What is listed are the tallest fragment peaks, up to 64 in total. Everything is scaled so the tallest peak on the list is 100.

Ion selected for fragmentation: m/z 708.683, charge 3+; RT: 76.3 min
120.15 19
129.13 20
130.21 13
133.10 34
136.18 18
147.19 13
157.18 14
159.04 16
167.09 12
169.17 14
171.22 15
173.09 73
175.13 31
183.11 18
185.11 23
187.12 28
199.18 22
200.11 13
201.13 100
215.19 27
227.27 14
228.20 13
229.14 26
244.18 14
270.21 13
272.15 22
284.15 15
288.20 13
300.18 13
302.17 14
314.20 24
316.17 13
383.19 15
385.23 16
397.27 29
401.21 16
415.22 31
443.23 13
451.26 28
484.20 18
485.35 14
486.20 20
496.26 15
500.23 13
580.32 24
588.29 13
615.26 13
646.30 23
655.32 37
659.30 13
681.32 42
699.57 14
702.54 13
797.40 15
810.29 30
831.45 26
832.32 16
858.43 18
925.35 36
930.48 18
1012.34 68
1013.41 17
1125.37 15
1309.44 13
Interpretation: SLITVDGEPSLSDETEYIR
Estimated probability: 99%
Chemical formula: C91H146N22O36
Intensity explained: 48%
Source protein: Uncharacterized protein (SPN3US_0026, G5DEB9)
Location: 104-122
Protein's organism: Salmonella phage
Observed mass: 2123.027 Da
Order not fixed by the main ion series: S1-L2, V5-E8, P9-S10
Fragment matches: 136.18 [immonium Y]; 173.09 [a2]; 175.13 [y1]; 183.11 [b2-18]; 201.13 [b2]; 270.21 [y2-18]; 288.20 [y2]; 314.20 [b3]; 397.27 [b4-18]; 415.22 [b4]; 451.26 [y3]; 496.26 [b5-18]; 500.23 [b10^2]; 580.32 [y4]; 646.30 [y11-18^2]; 655.32 [y11^2]; 681.32 [y5]; 810.29 [y6]; 925.35 [y7]; 1012.34 [y8]; 1013.41 [y8 M+1]

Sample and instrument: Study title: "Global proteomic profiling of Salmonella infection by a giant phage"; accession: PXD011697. Source species: Salmonella phage SPN3US. Digestion: trypsin. Note that the instrument was Orbitrap Fusion Lumos. MS2 resolution: low (0.5 m/z tolerance).